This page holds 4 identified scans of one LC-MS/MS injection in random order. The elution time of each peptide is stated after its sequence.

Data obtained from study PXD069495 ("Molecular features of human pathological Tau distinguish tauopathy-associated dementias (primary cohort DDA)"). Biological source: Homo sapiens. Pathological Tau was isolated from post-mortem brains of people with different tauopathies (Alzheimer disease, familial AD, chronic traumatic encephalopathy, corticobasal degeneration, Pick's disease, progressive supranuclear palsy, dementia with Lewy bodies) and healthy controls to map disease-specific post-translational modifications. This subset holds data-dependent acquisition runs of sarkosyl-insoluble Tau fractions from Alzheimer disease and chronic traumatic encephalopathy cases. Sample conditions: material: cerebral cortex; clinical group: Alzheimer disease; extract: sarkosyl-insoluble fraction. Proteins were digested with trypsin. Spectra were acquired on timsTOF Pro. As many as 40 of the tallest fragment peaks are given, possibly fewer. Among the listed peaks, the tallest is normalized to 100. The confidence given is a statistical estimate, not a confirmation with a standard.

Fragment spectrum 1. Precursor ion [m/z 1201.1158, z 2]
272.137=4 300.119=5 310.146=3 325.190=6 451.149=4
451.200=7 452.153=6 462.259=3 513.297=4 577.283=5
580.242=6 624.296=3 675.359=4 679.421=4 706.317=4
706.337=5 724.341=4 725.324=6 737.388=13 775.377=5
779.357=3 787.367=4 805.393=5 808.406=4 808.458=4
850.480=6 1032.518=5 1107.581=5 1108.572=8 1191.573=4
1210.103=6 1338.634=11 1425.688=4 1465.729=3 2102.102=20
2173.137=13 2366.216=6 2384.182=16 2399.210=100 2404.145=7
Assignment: NNAPVQILQEYVNLVEDVDTK (near certain)
Ions assigned:
2102.102 y18
2173.137 y19
737.388 b7
850.480 b8
577.283 y5
1107.581 b10
1032.518 y9
805.393 y7
272.137 a3
706.317 y6
462.259 y4
1465.729 b13-H2O
Retention time: 101.5 min

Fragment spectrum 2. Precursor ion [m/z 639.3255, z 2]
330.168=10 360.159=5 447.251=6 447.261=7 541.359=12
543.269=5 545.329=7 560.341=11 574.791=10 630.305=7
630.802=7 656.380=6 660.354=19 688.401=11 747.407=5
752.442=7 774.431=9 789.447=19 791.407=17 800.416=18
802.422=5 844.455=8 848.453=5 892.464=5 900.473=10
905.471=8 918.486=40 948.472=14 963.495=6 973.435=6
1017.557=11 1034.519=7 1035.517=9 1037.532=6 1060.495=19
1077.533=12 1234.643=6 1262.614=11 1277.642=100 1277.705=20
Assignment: EMVETQINSVK (near certain)
Ions assigned:
1277.642 prec
918.486 y8
789.447 y7
688.401 y6
1017.557 y9
560.341 y5
900.473 y8-H2O
330.168 int VET
630.802 prec-NH3 2+
447.251 y4
360.159 b3
Retention time: 36.4 min

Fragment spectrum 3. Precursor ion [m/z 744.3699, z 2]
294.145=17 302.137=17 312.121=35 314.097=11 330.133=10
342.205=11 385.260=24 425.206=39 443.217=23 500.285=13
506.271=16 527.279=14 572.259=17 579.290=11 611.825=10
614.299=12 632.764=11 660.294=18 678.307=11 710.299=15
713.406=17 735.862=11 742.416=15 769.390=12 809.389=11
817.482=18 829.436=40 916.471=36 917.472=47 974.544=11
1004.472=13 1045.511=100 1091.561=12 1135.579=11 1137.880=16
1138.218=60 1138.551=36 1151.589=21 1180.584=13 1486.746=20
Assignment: [Acetyl]-ADTLESSLEDPLR (near certain)
Ions assigned:
1045.511 y9
829.436 y7
425.206 b4-H2O
916.471 y8
312.121 b3-H2O
385.260 y3
443.217 b4
572.259 b5
302.137 a3
742.416 y6
500.285 y4
735.862 prec-NH3 2+
330.133 b3
Retention time: 84.1 min

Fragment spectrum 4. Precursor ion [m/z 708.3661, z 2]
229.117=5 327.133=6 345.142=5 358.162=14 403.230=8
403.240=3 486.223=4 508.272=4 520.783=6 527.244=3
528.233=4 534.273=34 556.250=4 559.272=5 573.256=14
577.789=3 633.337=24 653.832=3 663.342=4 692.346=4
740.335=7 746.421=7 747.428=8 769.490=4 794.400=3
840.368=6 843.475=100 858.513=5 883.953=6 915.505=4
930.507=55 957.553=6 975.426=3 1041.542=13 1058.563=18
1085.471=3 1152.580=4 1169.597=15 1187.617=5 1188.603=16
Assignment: DIEQSPLVMLDR (near certain)
Ions assigned:
843.475 y7
930.507 y8
534.273 y4
633.337 y5
1058.563 y9
1169.597 y10-H2O
573.256 b5
358.162 b3
1041.542 y9-NH3
403.230 y3
746.421 y6
520.783 y9-H2O 2+
345.142 int EQS
1187.617 y10
229.117 b2
486.223 b4
Retention time: 75.0 min